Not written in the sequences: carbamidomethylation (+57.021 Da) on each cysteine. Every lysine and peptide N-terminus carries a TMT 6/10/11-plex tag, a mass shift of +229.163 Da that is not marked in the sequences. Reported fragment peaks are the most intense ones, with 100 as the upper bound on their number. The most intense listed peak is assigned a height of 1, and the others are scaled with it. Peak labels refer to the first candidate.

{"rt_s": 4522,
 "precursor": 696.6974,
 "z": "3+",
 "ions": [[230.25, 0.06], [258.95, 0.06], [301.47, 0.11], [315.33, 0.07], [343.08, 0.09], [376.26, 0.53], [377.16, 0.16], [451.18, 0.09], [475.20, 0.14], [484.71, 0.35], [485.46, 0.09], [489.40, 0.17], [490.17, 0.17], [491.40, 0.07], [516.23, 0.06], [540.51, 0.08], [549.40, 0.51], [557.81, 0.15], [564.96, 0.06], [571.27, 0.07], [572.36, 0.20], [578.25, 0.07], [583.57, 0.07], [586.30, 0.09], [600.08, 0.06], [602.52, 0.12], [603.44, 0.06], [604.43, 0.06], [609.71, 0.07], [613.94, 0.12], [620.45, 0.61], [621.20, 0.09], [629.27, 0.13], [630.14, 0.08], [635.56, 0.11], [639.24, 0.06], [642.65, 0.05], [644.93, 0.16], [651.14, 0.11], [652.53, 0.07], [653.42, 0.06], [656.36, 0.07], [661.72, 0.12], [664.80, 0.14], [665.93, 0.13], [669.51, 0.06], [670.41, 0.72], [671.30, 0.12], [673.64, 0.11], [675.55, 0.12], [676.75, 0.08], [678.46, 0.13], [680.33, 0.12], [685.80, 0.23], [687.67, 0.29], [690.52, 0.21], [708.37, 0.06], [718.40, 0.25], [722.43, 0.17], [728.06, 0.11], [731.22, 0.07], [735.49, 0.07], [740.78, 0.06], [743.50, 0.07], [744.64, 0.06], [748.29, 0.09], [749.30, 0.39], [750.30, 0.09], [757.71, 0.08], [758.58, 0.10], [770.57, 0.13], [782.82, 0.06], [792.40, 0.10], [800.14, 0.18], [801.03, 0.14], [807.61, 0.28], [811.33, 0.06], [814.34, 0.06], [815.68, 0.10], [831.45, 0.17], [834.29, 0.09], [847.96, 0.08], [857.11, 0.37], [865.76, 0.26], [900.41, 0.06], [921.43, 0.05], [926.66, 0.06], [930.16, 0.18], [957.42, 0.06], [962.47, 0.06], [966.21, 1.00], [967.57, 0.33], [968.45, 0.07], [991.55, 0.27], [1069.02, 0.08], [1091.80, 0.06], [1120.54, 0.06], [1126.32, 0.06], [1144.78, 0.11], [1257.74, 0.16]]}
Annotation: -
Interpretation: no reliable match
Precursor neutral mass: 2087.070 Da

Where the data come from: Source organism: Homo sapiens. Experimental condition: material: cells (streptavidin-enriched proximity-labeled proteins); genotype: doxycycline-inducible AT1R-APEX overexpression; extract: biotin-streptavidin enrichment; method: TMT multiplexed labeling, Orbitrap. The peptides result from digestion with trypsin. Peptides were fragmented with CID. Expect fragment mass errors of up to 0.5 m/z.